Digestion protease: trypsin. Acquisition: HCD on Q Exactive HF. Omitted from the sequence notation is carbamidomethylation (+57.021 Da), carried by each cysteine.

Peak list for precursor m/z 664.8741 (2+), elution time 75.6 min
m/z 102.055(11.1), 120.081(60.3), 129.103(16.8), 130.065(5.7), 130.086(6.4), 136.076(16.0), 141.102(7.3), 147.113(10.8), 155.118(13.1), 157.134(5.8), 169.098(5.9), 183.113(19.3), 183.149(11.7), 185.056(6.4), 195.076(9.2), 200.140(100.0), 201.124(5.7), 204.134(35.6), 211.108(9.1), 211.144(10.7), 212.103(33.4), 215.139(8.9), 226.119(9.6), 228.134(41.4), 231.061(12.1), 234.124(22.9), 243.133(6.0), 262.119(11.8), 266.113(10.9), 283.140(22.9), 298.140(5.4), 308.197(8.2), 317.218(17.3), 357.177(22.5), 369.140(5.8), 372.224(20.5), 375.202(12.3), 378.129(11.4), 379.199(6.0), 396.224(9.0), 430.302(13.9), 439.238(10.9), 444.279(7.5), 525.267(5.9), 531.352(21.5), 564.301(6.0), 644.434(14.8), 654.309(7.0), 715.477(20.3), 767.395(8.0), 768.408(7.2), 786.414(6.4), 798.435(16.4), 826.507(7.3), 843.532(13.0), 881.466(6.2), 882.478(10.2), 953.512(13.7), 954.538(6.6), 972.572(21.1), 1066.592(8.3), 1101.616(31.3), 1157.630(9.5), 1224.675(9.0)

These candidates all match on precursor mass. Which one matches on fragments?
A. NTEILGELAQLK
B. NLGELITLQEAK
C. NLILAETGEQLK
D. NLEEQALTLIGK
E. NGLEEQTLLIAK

Option D. Matched ions (b and y): 1 for A, 3 for B, 3 for C, 12 for D and 1 for E.

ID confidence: firm, 99%
Labelled peaks: immonium E = 102.055, y1-H2O = 129.103, y1-NH3 = 130.086, y1 = 147.113, a2 = 200.140, y2 = 204.134, b2-NH3 = 211.108, LT internal = 215.139, b2 = 228.134, LE internal = 243.133, y3 = 317.218, b3 = 357.177, y4 = 430.302, y5 = 531.352, y6 = 644.434, y7 = 715.477, y8-NH3 = 826.507, y8 = 843.532, y9 = 972.572, y10 = 1101.616